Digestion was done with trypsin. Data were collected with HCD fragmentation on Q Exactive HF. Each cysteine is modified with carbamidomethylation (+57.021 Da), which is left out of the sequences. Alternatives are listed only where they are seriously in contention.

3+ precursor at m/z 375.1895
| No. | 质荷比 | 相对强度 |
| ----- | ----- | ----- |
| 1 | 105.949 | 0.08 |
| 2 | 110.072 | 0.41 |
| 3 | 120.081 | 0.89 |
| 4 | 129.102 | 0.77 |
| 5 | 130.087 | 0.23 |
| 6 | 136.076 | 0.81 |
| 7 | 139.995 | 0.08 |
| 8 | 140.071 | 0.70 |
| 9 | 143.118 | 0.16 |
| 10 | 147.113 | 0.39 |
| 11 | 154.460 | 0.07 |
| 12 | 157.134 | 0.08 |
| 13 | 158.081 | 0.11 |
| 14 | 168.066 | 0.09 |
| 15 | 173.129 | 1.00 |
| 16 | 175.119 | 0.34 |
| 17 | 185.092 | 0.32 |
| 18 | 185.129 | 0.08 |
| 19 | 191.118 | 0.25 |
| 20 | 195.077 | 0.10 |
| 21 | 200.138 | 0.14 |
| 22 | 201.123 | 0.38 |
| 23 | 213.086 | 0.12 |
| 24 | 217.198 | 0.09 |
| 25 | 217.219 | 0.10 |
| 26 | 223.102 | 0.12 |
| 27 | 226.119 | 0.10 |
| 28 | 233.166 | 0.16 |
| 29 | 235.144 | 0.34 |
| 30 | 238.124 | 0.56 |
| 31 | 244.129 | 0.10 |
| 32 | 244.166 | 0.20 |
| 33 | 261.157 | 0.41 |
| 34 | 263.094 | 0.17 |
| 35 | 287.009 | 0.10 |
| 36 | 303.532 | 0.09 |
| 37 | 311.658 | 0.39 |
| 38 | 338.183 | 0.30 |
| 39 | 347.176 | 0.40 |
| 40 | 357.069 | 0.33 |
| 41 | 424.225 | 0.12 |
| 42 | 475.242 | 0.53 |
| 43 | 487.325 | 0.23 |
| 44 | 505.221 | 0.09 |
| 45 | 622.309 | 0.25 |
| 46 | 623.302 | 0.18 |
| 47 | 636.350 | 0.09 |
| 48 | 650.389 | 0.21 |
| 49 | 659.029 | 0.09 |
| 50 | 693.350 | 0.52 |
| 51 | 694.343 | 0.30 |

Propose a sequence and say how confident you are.
ETSLAFHYR (0.99)

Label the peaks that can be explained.
110.072 -> immonium H, 120.081 -> immonium F, 136.076 -> immonium Y, 175.119 -> y1, 213.086 -> b2-H2O, 238.124 -> y3(2+), 311.658 -> y4(2+), 338.183 -> y2, 347.176 -> y5(2+), 475.242 -> y3, 622.309 -> y4, 693.350 -> y5

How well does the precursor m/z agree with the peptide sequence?
We calculate m/z 375.1892, so the error is +0.8 ppm.